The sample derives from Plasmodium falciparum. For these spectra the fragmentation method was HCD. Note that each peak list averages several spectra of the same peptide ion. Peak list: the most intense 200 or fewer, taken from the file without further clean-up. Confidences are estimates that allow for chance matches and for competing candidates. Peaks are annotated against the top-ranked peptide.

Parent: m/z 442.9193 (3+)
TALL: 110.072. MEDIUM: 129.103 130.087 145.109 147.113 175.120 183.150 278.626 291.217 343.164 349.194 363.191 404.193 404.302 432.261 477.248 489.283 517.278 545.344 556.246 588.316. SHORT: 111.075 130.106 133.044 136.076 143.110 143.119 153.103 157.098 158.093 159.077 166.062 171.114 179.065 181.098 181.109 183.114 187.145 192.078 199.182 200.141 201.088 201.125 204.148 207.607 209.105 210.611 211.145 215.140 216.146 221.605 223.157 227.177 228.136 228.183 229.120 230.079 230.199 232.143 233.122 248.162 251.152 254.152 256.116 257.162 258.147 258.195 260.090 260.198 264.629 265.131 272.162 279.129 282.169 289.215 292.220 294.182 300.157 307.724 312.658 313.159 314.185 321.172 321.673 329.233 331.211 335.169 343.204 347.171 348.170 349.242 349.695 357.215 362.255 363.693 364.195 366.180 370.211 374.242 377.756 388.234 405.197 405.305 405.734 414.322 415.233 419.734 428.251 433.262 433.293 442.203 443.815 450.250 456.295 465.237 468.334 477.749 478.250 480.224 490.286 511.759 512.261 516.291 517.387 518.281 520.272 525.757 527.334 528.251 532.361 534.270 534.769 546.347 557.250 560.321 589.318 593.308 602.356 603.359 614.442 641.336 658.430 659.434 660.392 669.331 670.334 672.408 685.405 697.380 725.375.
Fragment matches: 175.120 = y1 | 331.211 = y3 | 432.261 = y4 | 545.344 = y5 | 658.430 = y6 | 282.169 = b1 | 221.605 = b2++ | 556.246 = b3 | 278.626 = b3++ | 669.331 = b4 | 335.169 = b4++ | 158.093 = y1-NH3 | 257.162 = y2-NH3 | 314.185 = y3-NH3 | 415.233 = y4-NH3 | 527.334 = y5-H2O | 528.251 = a3 | 641.336 = a4 | 254.152 = internal-LTG-H2O | 258.147 = internal-TGV | 272.162 = internal-LTG | 110.072 = imm H | 133.044 = imm C(cam) | 145.109 = tag ion | 111.075 = imm H iso1 | 279.129 = b3++ iso1 | 433.262 = y4 iso1 | 546.347 = y5 iso1 | 557.250 = b3 iso1 | 659.434 = y6 iso1 | 670.334 = b4 iso1
Proposed peptide: [iTRAQ4plex]-HC[Carbamidomethyl]NLLLTGVR - 99%
Molecular formula: C54[13C]3H99N18[15N]O15S | Theoretical neutral mass: 1325.7360 Da